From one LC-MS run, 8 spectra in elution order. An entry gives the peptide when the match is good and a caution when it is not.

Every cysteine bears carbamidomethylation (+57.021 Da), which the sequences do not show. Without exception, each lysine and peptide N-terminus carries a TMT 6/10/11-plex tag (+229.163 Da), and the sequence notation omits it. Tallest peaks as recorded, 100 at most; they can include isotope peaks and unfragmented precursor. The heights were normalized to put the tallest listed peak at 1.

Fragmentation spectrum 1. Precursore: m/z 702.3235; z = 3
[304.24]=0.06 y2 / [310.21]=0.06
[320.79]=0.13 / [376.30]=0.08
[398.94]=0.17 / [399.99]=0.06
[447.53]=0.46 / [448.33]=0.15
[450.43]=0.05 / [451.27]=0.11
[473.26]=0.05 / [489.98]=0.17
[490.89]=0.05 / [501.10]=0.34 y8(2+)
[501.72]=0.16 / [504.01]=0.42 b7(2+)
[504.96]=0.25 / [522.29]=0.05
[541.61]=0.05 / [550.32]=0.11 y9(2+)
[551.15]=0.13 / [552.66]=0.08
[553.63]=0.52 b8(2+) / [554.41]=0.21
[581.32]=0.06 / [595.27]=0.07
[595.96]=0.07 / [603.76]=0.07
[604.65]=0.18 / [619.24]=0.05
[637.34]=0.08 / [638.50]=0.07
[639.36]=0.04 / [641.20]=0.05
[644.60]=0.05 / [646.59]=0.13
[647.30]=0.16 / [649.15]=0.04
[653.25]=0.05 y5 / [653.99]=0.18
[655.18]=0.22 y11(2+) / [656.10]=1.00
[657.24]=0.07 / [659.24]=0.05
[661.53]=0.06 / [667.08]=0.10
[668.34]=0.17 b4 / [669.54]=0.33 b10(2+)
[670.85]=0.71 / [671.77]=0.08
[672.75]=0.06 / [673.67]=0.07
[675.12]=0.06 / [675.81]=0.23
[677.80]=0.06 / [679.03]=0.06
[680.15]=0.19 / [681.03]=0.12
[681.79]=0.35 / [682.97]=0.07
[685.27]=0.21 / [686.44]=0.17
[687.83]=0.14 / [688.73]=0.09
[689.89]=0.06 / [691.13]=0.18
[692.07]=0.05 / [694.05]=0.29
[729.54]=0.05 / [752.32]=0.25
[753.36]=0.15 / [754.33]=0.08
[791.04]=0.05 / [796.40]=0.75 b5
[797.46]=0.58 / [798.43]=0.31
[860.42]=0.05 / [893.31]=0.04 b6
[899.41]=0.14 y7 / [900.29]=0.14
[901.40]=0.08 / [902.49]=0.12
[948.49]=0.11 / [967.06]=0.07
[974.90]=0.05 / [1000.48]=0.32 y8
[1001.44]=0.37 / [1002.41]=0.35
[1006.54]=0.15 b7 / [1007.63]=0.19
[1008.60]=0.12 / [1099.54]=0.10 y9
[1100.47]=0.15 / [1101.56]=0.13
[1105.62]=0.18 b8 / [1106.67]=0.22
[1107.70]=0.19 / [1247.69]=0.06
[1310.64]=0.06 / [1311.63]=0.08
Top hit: AM[Oxidation]GYQPLVTMDDAM[Dioxidation]ER, probability 55% / AM[Oxidation]GYQPLVTM[Dioxidation]DDAMER, probability 35%
Same sequence; the site is what is uncertain.
Species: Homo sapiens

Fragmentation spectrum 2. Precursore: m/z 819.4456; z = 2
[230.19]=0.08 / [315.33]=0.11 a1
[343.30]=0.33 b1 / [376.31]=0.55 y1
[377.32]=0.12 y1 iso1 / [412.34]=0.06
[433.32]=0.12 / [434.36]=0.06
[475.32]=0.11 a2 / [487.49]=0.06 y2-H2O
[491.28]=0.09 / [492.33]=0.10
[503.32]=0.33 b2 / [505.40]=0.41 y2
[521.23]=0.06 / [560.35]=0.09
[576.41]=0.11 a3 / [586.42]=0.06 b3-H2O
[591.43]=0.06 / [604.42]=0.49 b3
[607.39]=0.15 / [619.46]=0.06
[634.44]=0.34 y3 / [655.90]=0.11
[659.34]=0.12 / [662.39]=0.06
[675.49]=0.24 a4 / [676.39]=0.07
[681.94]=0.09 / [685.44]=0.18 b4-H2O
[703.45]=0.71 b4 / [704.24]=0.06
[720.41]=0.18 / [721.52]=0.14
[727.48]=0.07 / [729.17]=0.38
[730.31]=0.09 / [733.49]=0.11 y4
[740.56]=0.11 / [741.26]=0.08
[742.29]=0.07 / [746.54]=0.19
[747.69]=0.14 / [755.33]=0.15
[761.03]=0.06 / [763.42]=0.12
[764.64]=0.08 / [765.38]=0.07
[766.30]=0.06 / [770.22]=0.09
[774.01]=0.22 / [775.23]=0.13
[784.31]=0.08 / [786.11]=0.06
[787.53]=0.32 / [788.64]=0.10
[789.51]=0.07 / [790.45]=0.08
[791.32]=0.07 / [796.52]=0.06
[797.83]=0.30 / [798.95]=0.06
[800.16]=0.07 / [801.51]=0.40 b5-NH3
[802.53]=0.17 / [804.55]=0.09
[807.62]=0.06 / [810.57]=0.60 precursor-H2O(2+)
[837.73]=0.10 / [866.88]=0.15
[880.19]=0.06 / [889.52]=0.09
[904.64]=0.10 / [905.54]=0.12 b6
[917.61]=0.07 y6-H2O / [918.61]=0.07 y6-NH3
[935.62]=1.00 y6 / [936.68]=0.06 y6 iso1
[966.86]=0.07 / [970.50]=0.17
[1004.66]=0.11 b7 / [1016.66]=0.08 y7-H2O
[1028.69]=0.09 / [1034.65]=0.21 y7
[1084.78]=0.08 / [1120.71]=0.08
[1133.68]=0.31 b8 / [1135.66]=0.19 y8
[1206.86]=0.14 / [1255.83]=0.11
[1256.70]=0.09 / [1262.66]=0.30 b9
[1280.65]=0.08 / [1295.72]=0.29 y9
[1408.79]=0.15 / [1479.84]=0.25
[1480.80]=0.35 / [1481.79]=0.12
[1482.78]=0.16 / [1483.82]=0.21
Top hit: LCTVN[Deamidated]SVEEK, probability 95%
Chemical formula: C64[13C]8H122N14[15N]2O24S | Calculated monoisotopic mass: 1636.8748 Da | Precursor error: +1.1 ppm | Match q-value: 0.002

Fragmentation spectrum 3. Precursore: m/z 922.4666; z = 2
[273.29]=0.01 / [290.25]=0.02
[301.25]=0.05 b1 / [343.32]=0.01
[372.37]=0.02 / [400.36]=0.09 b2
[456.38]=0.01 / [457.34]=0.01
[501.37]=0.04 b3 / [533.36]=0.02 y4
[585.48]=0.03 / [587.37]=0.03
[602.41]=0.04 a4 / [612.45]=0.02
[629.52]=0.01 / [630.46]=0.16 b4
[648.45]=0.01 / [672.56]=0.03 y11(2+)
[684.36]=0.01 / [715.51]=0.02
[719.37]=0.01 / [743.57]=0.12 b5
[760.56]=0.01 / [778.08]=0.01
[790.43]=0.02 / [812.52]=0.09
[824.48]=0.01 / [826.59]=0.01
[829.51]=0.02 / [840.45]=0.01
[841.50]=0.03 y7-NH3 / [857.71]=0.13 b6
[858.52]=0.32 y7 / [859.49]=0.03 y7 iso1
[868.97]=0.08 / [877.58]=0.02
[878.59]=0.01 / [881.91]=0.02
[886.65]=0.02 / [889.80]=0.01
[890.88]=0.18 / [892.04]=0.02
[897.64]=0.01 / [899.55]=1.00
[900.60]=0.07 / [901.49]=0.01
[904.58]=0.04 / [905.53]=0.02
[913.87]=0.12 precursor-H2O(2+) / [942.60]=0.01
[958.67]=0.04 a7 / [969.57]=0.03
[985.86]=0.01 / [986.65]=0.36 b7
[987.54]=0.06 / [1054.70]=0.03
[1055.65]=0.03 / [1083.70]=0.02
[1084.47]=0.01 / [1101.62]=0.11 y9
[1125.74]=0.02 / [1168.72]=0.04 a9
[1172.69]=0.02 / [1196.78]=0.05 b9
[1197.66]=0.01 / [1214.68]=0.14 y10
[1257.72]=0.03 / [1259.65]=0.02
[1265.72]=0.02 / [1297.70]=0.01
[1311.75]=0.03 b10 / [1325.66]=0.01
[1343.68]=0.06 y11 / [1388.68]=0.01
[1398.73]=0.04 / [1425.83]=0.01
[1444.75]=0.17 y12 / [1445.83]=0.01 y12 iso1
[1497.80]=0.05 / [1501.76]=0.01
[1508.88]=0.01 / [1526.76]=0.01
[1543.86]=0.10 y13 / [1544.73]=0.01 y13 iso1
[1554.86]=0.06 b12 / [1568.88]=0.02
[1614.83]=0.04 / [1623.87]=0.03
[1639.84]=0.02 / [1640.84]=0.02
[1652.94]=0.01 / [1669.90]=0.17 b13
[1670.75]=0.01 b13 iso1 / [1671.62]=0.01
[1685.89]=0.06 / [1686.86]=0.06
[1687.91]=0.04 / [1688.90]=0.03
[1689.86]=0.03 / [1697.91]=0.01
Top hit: AVTELNEPLS[Formyl]NEDR, probability 90%
Chemical formula: C74[13C]4H127N20[15N]O30 | Calculated monoisotopic mass: 1842.9162 Da | Precursor error: +1.3 ppm | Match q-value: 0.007 | Species: Homo sapiens

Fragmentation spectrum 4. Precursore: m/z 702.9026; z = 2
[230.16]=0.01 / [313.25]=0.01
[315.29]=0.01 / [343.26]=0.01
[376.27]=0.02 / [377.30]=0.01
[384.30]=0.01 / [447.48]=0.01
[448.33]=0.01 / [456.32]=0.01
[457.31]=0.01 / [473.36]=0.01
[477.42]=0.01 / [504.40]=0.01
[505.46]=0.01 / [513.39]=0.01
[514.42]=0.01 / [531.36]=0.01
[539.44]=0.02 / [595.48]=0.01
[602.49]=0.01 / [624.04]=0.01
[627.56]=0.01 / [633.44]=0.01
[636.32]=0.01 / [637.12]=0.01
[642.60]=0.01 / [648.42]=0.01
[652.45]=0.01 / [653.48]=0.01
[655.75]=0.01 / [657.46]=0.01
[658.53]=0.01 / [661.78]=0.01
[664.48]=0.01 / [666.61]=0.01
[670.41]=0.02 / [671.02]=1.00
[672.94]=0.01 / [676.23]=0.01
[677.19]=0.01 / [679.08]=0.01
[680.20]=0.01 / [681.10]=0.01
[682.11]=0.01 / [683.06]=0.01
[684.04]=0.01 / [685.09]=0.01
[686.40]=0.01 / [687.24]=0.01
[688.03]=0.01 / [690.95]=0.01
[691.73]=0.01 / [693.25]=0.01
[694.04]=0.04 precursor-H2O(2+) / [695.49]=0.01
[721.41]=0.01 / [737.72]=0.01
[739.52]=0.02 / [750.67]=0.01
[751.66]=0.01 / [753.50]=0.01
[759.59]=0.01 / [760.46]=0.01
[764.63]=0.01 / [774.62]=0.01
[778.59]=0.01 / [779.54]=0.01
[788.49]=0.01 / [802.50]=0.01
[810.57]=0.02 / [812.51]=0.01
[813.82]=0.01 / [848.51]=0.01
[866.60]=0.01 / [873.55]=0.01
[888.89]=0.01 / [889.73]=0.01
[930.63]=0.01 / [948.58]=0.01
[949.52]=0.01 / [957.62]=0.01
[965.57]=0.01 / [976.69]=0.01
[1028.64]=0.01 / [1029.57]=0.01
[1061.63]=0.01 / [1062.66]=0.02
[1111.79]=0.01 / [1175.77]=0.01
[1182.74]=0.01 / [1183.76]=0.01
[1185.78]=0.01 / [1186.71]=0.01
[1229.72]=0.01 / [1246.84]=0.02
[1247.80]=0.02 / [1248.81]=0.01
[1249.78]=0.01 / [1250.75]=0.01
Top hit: M[Oxidation]AFASIYK, probability 90%
Chemical formula: C60[13C]8H107N11[15N]2O16S | Calculated monoisotopic mass: 1403.7889 Da | Precursor error: +1.3 ppm | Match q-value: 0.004 | Species: Homo sapiens

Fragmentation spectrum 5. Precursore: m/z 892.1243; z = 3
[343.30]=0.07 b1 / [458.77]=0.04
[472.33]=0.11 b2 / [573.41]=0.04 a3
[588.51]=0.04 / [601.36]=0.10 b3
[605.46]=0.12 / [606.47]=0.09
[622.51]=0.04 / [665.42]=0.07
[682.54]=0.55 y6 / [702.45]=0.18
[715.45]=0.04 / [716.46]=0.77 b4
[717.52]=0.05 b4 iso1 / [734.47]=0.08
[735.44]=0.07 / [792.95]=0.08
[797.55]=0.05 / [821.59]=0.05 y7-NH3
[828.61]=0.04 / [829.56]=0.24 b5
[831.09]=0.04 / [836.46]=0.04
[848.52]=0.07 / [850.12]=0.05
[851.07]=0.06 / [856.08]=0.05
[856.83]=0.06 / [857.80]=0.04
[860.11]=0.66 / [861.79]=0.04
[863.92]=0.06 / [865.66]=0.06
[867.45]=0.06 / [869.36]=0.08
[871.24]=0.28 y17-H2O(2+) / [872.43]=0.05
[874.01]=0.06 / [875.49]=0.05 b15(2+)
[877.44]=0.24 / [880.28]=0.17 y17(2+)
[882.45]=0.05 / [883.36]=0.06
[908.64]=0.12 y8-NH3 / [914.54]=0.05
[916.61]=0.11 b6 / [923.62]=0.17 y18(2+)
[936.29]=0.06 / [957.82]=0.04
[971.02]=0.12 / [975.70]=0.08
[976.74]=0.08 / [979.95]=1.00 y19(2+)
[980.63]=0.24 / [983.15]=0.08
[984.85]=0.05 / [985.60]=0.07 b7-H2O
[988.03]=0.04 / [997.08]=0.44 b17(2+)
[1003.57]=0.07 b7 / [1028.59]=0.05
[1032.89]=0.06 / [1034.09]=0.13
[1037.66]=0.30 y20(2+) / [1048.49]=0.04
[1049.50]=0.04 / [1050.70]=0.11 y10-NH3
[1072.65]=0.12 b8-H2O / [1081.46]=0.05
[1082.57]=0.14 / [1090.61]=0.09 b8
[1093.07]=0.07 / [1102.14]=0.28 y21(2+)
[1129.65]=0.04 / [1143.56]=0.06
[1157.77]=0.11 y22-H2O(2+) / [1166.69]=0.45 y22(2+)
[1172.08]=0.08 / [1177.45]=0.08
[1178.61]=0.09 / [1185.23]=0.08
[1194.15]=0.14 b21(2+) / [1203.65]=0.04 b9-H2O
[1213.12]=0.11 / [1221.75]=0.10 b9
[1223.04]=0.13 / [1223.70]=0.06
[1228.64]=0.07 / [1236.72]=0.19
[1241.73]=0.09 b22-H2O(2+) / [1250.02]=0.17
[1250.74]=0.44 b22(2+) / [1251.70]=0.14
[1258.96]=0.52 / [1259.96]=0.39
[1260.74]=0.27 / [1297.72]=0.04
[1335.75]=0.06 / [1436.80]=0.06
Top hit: LEEDISSSMTN[Ammonia-loss]STAASRPPVTLR, probability 70%

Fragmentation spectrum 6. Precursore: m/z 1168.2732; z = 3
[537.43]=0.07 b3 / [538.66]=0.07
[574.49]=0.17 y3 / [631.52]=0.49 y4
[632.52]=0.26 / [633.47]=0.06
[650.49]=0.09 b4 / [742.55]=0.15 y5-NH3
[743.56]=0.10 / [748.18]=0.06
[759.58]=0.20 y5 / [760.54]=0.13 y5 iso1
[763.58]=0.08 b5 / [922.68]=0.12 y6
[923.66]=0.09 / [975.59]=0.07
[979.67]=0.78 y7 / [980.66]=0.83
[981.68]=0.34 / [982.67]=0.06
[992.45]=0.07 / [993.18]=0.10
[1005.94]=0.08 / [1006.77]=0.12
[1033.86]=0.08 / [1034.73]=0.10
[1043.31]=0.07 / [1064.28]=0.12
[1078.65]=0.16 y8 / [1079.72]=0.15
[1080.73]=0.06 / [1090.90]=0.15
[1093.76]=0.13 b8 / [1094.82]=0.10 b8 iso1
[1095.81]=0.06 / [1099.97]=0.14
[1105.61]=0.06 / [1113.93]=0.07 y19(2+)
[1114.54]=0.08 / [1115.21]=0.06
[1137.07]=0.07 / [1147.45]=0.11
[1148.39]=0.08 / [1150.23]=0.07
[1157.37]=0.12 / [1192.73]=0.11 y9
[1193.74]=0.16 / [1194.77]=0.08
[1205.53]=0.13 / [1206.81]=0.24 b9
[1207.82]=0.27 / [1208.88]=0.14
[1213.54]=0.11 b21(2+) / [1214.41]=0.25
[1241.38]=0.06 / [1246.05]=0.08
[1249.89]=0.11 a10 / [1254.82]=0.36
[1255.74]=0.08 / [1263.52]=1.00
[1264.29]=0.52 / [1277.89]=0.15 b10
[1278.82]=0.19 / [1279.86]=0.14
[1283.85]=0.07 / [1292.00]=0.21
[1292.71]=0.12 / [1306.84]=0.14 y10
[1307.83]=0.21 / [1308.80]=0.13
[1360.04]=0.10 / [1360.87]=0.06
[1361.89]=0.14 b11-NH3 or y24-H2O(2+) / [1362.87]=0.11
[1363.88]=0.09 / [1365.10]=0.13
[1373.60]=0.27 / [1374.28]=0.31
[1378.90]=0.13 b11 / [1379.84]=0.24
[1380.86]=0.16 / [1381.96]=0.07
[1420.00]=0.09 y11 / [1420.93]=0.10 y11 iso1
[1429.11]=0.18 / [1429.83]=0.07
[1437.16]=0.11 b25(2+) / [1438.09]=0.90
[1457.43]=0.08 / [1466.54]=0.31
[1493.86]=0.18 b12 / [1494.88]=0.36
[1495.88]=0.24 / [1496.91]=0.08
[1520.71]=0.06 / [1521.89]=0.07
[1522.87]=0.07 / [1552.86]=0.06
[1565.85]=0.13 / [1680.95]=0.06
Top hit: HGIILNSEIATN[Deamidated]GETSDTLNNVGYQGPTK, probability 65% / HGIILNSEIATNGETSDTLNN[Deamidated]VGYQGPTK, probability 15% / HGIILNSEIATNGETSDTLN[Deamidated]NVGYQGPTK, probability 5% / HGIILN[Deamidated]SEIATNGETSDTLNNVGYQGPTK, probability 5%
Same sequence; the site is what is uncertain.
Species: Homo sapiens

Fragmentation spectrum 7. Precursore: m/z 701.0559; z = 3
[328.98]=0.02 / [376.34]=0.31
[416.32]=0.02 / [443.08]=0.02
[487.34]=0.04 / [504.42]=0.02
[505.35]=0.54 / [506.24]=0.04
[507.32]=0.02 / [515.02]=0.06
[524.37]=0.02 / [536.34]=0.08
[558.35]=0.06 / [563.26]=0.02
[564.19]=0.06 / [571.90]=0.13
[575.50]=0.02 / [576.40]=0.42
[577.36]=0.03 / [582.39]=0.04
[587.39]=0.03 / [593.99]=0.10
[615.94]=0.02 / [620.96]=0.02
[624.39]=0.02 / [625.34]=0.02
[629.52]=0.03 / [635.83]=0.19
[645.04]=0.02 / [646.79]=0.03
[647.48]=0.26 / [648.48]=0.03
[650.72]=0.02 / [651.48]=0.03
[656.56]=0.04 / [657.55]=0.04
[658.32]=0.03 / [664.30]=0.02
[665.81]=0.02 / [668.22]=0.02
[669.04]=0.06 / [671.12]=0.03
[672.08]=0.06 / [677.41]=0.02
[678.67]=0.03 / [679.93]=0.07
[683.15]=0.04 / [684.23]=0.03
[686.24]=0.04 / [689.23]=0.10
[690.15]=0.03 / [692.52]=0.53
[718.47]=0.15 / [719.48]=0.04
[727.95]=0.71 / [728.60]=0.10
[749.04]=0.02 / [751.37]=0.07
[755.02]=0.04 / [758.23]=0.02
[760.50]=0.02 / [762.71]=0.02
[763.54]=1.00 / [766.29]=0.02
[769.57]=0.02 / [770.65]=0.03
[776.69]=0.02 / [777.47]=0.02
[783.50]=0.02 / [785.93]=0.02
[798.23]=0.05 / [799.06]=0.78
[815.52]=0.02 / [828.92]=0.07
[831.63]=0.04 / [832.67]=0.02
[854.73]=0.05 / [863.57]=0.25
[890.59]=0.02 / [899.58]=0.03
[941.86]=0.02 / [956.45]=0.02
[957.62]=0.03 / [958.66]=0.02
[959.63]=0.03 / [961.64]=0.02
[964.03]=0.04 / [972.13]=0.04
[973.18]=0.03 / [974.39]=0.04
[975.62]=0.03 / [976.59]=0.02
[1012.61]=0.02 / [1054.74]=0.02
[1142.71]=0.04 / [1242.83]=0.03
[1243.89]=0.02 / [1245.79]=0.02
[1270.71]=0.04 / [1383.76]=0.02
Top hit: no reliable match

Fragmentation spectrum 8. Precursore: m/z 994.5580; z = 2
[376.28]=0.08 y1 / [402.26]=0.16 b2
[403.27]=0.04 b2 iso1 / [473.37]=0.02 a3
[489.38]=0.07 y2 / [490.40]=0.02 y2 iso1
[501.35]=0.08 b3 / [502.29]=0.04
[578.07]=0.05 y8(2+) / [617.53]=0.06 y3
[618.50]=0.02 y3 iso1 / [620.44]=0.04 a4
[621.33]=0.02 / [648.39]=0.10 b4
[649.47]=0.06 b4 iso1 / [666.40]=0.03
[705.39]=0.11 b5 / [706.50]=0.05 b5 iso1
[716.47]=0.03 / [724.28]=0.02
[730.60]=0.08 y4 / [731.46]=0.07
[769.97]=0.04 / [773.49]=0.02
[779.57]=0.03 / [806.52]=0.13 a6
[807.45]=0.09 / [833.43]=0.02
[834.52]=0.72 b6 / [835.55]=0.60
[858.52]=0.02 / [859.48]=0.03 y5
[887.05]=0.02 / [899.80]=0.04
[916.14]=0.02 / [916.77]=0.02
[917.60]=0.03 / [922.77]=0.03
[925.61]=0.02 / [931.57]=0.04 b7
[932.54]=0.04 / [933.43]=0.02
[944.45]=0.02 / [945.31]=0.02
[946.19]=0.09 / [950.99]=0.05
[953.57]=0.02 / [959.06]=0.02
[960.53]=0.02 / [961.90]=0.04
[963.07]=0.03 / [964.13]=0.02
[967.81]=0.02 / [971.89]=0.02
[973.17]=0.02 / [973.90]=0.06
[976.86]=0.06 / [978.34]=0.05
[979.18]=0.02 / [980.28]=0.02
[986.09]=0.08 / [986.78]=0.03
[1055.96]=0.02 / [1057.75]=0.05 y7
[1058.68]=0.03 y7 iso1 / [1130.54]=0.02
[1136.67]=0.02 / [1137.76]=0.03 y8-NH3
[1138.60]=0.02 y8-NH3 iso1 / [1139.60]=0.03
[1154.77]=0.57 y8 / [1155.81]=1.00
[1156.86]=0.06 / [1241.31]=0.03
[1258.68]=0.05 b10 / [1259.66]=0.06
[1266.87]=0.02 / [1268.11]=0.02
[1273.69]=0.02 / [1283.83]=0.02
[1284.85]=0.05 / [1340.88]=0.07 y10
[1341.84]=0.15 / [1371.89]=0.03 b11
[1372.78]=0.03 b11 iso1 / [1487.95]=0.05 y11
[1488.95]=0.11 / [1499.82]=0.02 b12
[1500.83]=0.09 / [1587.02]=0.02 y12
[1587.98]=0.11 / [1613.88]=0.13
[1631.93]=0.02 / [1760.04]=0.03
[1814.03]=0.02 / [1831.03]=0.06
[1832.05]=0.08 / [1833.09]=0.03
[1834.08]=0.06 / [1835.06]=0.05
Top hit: GN[Deamidated]VFGEPPTELQIK, probability 98%
Chemical formula: C85[13C]8H148N18[15N]2O27 | Calculated monoisotopic mass: 1987.1032 Da | Precursor error: -0.9 ppm | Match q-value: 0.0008 | Species: Homo sapiens

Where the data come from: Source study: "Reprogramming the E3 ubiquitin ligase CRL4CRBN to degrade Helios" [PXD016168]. Origin (species): Homo sapiens. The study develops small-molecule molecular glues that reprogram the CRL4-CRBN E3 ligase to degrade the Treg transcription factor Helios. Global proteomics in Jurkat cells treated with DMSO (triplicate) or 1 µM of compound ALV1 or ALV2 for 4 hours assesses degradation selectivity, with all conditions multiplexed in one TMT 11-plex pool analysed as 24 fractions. Experimental condition: run type: fraction series; strain: Jurkat; material: cells; health: T-cell acute lymphoblastic leukemia cell line; time: 4 hours; tmt channels: vehicle (DMSO) x3, ALV1 1 µM, ALV2 1 µM; fraction: 16. Protease for the digest: trypsin. Mass spectrometer: Orbitrap Fusion Lumos. Fragmentation method: CID. Fragments were measured at unit resolution, so match them within 0.5 m/z.